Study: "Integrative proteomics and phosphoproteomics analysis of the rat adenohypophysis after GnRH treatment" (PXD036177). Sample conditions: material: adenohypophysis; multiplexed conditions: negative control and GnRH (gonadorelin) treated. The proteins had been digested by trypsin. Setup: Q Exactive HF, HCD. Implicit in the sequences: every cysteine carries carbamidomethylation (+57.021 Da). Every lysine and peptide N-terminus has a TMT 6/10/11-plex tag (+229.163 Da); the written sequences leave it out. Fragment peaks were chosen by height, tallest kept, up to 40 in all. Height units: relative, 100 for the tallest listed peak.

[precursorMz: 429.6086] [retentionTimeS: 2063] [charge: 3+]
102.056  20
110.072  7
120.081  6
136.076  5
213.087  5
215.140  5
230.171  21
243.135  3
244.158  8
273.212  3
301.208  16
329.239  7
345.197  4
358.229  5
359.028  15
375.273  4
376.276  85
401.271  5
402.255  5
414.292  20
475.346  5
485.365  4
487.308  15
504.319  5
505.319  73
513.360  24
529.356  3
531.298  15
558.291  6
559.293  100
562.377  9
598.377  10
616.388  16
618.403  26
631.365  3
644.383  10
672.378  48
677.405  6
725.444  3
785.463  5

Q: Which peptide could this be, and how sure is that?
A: ALVPDSVK
Match probability: 99%
Close rivals: none

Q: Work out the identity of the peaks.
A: 376.276 -> y1, 513.360 -> b3, 230.171 -> whole tag, 414.292 -> b2, 301.208 -> b1, 562.377 -> y3, 677.405 -> y4, 475.346 -> y2, 485.365 -> a3, 273.212 -> a1, 725.444 -> b5

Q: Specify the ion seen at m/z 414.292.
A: That peak, m/z 414.292, is b2: the first 2 residues (AL), charge 1+.

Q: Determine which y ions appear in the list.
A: y1, y2, y3 and y4.

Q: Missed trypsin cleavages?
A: It has none.